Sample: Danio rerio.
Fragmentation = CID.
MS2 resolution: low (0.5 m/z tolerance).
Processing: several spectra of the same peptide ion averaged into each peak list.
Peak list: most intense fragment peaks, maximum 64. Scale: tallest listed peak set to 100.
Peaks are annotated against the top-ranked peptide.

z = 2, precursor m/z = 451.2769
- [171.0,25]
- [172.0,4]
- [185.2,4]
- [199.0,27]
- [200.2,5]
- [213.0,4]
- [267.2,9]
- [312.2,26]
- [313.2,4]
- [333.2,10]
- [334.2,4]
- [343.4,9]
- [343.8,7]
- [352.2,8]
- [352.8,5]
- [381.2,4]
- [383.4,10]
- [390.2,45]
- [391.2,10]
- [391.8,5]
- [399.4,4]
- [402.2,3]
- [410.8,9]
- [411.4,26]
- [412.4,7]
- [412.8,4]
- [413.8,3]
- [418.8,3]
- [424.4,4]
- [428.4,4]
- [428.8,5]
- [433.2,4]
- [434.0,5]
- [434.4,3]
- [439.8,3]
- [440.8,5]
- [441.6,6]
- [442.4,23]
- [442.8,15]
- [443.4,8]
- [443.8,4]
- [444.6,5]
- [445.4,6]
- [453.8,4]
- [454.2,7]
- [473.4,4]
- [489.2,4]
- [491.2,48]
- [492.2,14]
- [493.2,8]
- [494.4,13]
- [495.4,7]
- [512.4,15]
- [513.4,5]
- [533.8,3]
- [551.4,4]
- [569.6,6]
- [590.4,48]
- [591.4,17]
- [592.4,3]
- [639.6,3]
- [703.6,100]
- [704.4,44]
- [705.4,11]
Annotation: y7 at 703.6, y5 at 491.2, y6 at 590.4, y4 at 390.2, y7 isotope at 704.4, b2 at 199.0, b4 at 411.4, b3 at 312.2, a2 at 171.0, p-18^2+ at 442.4, y6 isotope at 591.4, b5 at 512.4, y5 isotope at 492.2, b5-18 at 494.4, y3 at 333.2, y4 isotope at 391.2, y7-18^2+ at 343.4, b4 isotope at 412.4, b5 isotope at 513.4, b6-18 at 551.4
Putative peptide: VVIVTGGTR, 0.99
Modifications: none | Chemical formula: C39H72N12O12 | Calculated monoisotopic mass: 900.5393 Da | Order not shown by the fragments: G7-R9